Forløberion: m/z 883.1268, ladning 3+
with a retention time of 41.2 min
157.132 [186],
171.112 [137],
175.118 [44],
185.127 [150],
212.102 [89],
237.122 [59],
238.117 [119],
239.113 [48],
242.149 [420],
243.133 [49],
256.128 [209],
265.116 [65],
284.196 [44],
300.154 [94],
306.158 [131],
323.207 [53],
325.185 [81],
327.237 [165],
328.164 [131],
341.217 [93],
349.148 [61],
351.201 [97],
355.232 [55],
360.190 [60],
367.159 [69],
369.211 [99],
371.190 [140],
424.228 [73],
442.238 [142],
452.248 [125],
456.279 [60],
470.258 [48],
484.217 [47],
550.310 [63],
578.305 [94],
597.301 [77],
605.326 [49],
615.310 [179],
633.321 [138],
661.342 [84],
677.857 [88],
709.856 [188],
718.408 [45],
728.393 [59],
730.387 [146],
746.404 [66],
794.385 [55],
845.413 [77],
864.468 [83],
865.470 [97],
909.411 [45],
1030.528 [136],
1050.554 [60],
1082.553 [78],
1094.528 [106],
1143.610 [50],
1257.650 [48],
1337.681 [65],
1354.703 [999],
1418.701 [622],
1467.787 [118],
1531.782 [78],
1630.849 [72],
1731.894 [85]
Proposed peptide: ALGLEPGTITYIPNLGKDM[Oxidation]VLEMR
Assignment confidence: 0.95
Other contenders: none found
Modified residues: oxidation on M19; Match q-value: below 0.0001; Order not shown by the fragments: A1-L2, P6-Y11, P13-L15, G16-K17, M19-V20, L21-E22
Peak assignments:
157.132 [186] <a2>,
171.112 [137] <n/a>,
175.118 [44] <y1>,
185.127 [150] <b2>,
212.102 [89] <n/a>,
237.122 [59] <n/a>,
238.117 [119] <int. PGT-H2O>,
239.113 [48] <n/a>,
242.149 [420] <b3>,
243.133 [49] <n/a>,
256.128 [209] <int. PGT>,
265.116 [65] <n/a>,
284.196 [44] <int. LGL>,
300.154 [94] <int. GLE>,
306.158 [131] <y2>,
323.207 [53] <n/a>,
325.185 [81] <int. IPN>,
327.237 [165] <a4>,
328.164 [131] <n/a>,
341.217 [93] <n/a>,
349.148 [61] <n/a>,
351.201 [97] <n/a>,
355.232 [55] <b4>,
360.190 [60] <int. M[Oxidation]VL>,
367.159 [69] <n/a>,
369.211 [99] <int. PGTI>,
371.190 [140] <n/a>,
424.228 [73] <n/a>,
442.238 [142] <n/a>,
452.248 [125] <n/a>,
456.279 [60] <n/a>,
470.258 [48] <int. PGTIT>,
484.217 [47] <n/a>,
550.310 [63] <n/a>,
578.305 [94] <n/a>,
597.301 [77] <n/a>,
605.326 [49] <n/a>,
615.310 [179] <n/a>,
633.321 [138] <int. PGTITY>,
661.342 [84] <n/a>,
677.857 [88] <y12-CH4SO^2>,
709.856 [188] <y12^2>,
718.408 [45] <n/a>,
728.393 [59] <n/a>,
730.387 [146] <y6-CH4SO>,
746.404 [66] <n/a>,
794.385 [55] <y6>,
845.413 [77] <y7-CH4SO>,
864.468 [83] <n/a>,
865.470 [97] <n/a>,
909.411 [45] <y7>,
1030.528 [136] <y9-CH4SO>,
1050.554 [60] <b20^2>,
1082.553 [78] <y19^2>,
1094.528 [106] <y9>,
1143.610 [50] <y10-CH4SO>,
1257.650 [48] <y11-CH4SO>,
1337.681 [65] <n/a>,
1354.703 [999] <y12-CH4SO>,
1418.701 [622] <y12>,
1467.787 [118] <y13-CH4SO>,
1531.782 [78] <y13>,
1630.849 [72] <y14-CH4SO>,
1731.894 [85] <y15-CH4SO>

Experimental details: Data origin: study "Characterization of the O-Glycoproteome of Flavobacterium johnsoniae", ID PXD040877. The biological material was derived from Flavobacterium johnsoniae UW101. Experimental condition: strain: UW101; material: soluble fraction; extract: SDS-PAGE gel bands, trypsin digest. Peptides were produced with trypsin as the protease. Which instrument? Orbitrap Fusion Lumos.